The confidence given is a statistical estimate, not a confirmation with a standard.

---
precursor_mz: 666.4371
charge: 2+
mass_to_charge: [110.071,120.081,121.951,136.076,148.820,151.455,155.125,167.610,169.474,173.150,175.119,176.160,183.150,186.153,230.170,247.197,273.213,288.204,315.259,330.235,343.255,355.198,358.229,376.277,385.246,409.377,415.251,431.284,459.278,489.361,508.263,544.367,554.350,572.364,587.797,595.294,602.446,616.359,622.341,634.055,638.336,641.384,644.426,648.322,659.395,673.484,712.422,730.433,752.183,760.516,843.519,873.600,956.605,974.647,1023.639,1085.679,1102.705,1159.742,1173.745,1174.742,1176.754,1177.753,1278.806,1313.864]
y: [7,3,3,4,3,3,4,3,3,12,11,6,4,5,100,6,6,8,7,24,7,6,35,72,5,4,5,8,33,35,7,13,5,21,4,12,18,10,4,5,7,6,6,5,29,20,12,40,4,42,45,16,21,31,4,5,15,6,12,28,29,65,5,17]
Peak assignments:
- 376.277: y1 +K[+229.1629]
- 489.361: y2 +I
- 602.446: y3 +L
- 673.484: y4 +A
- 760.516: y5 +S
- 873.600: y6 +I
- 974.647: y7 +T
- 358.229: b1 +[+229.1629]-Q
- 459.278: b2 +T
- 572.364: b3 +I
- 659.395: b4 +S
- 730.433: b5 +A
- 843.519: b6 +L
- 956.605: b7 +I
- 554.350: b3-H2O
- 641.384: b4-H2O
- 712.422: b5-H2O
- 330.235: a1
- 431.284: a2
- 544.367: a3
- 385.246: int(ISAL)
- 230.170: intact tag
Ranking:
1) [+229.1629]-QTISALIK[+229.1629] (0.99)
Formula: C55[13C]8H112N12[15N]2O16 | Theoretical neutral mass: 1330.8590 Da | Precursor mass error: +0.5 ppm | Bond coverage: 7 of 7 | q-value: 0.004 | Organism: Canis lupus | Observed mass: 1330.860 Da | Residues the ladder does not order: none

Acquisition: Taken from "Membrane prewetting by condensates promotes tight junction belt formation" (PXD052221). organism=Canis lupus familiaris. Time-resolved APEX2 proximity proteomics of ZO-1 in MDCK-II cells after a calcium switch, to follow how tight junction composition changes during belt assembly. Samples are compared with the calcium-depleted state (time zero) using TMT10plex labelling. The sample: strain: MDCK-II. Enzymatic digestion was performed using trypsin. Instrument = Orbitrap Fusion Lumos.